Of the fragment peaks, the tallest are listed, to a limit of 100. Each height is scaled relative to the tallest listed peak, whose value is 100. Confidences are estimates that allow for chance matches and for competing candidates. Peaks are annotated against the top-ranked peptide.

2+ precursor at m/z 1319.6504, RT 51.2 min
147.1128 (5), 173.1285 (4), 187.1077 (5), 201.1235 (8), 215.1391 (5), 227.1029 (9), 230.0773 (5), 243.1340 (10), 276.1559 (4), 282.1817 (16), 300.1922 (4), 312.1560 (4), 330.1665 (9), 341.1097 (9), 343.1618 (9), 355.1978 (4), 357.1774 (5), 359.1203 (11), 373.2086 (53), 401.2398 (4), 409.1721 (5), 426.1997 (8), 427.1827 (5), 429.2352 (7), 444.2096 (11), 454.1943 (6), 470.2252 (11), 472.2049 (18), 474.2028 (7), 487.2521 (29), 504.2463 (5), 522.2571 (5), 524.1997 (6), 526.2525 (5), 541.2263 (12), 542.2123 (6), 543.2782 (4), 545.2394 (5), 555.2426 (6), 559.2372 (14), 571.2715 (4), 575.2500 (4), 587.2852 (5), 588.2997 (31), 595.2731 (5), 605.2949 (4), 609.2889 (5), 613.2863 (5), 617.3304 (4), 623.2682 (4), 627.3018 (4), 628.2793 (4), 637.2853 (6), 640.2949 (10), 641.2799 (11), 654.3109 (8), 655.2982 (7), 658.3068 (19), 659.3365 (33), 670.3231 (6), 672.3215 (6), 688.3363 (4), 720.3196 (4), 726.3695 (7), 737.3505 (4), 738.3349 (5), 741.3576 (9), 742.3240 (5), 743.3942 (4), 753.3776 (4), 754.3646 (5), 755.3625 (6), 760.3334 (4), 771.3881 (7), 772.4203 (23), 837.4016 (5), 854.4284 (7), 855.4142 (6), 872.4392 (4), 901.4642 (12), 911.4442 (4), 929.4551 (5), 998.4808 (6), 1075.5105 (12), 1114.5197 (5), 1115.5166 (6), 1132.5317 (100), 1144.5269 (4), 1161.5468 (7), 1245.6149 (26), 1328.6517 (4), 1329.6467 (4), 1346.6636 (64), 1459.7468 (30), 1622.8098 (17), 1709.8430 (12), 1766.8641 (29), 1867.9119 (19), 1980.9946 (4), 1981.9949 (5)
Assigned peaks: 1132.5317 is y10; 1346.6636 is y12; 373.2086 is y3; 659.3365 is y6; 588.2997 is y5; 1459.7468 is y13; 487.2521 is y4; 1766.8641 is y16; 1245.6149 is y11; 772.4203 is y7; 658.3068 is b6; 1867.9119 is y17; 472.2049 is int. LEND; 1622.8098 is y14; 282.1817 is b3-H2O; 1709.8430 is y15; 901.4642 is y8; 1075.5105 is y9; 359.1203 is int. END; 641.2799 is b6-NH3; 444.2096 is int. SLEN; 470.2252 is y4-NH3; 243.1340 is int. LE; 640.2949 is b6-H2O; 343.1618 is int. NDL; 330.1665 is int. SLE; 227.1029 is int. PE; 341.1097 is int. END-H2O; 201.1235 is int. SL; 474.2028 is int. IGC[+71.0371]E; 771.3881 is b7; 1161.5468 is b11-H2O; 429.2352 is b4; 854.4284 is b8-H2O; 998.4808 is b10-H2O; 1115.5166 is y10-H2O iso1; 230.0773 is int. ND; 754.3646 is b7-NH3; 526.2525 is b5-NH3; 1981.9949 is y18 iso1; 409.1721 is int. TGSY; 147.1128 is y1; 929.4551 is b9; 187.1077 is b2; 1114.5197 is y10-H2O; 357.1774 is int. LEN; 215.1391 is int. LT; 312.1560 is int. SLE-H2O; 543.2782 is b5; 355.1978 is y3-H2O; 872.4392 is b8; 571.2715 is y5-NH3; 1329.6467 is y12-NH3; 276.1559 is y2; 173.1285 is int. SL-CO; 1980.9946 is y18; 753.3776 is b7-H2O; 300.1922 is b3; 1328.6517 is y12-H2O; 911.4442 is b9-H2O; 743.3942 is a7; 401.2398 is a4
Shortlist: {"VSLENDLTGSYITIGC[+71.0371]ELATNPEK": "90%"}
Modified residues: propionamide on C16 | Monoisotopic mass: 2637.2844 Da | Precursor error: +0.7 ppm | Matched intensity: 79% | Backbone bonds with an ion: 22 of 23 | Neutral mass: 2637.286 Da | Order not shown by the fragments: V1-S2

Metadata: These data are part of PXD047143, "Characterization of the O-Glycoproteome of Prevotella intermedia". The sample was obtained from Prevotella intermedia ATCC 25611 = DSM 20706. Experimental condition: strain: ATCC 25611. Digestion of the proteins employed trypsin. Spectrometer: Orbitrap Fusion Lumos.